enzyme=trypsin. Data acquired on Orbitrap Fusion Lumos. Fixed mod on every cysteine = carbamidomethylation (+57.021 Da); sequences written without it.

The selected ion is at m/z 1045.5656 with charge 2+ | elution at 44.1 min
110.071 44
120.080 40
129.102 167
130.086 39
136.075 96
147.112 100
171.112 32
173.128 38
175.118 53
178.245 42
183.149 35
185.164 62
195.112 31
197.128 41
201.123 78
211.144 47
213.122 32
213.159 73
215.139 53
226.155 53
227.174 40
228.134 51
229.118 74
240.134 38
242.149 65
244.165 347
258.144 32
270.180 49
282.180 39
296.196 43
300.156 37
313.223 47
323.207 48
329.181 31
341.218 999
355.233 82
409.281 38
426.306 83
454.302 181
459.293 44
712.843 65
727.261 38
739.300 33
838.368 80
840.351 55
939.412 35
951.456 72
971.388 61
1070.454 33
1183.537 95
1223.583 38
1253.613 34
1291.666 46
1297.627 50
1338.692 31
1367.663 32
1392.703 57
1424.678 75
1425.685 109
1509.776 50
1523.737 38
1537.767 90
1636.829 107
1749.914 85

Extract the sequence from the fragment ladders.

Charge 2+ and m/z 1045.5656 put the neutral mass of the precursor at 2089.117 Da.

y series, read from the C-terminus, starting from water plus a proton (19.018):
y1 147.112: +128.094 = K
y2 244.165: +97.053 = P
y 1291.666: +1047.501 = a gap, left open
y 1392.703: +101.037 = T
y 1523.737: +131.034 = M
The gap from the last y ion to the whole peptide (MH+) is 566.39, which corresponds to a gap, left open

Take a proton (1.007) as the start and read the b series from the N-terminus:
b2 213.159: +212.152 = maybe L/I + V; order not shown
b3 270.180: +57.021 = G
b4 341.218: +71.038 = A
b5 454.302: +113.084 = L/I
b 1253.613: +799.311 = a gap, left open
b 1367.663: +114.050 = N
b 1424.678: +57.015 = G
b 1537.767: +113.089 = L/I
b 1636.829: +99.062 = V
b 1749.914: +113.085 = L/I
The gap from the last b ion to the whole peptide (MH+, less water) is 322.20, which corresponds to a gap, left open

b 454.302 plus y 1523.737 differs from the neutral mass plus two protons by 113.09 = L/I
b 1253.613 plus y 1291.666 differs from the neutral mass plus two protons by 454.15 = a gap, left open
b 1749.914 plus y 244.165 differs from the neutral mass plus two protons by 97.05 = P

Reading, N- to C-terminus: [gap 212.152]GALLMT[gap 454.15]NGLVLPPK (unresolved stretches are given as masses). Mass does not tell L from I, so L stands for either.

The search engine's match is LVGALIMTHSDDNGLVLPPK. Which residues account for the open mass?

212.152: LV, 212.152 by calculation
454.15: HSDD, 454.145 by calculation
The peptide's calculated mass is 2089.124 Da.

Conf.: 99%
Labelled peaks: {"110.071": "imm(H)", "129.102": "y1-H2O", "130.086": "y1-NH3", "147.112": "y1", "171.112": "GL internal", "183.149": "LP-CO internal", "185.164": "a2", "195.112": "PP internal", "211.144": "LP internal", "213.159": "b2", "226.155": "y2-H2O", "227.174": "LI internal", "228.134": "VGA internal", "242.149": "GAL internal", "244.165": "y2", "270.180": "b3", "313.223": "a4", "323.207": "b4-H2O", "341.218": "b4", "355.233": "GALI internal", "426.306": "a5", "454.302": "b5", "712.843": "b14^2", "1253.613": "b12", "1291.666": "y12", "1367.663": "b13", "1392.703": "y13", "1424.678": "b14", "1425.685": "b14 13C", "1509.776": "a15", "1523.737": "y14", "1537.767": "b15", "1636.829": "b16", "1749.914": "b17"}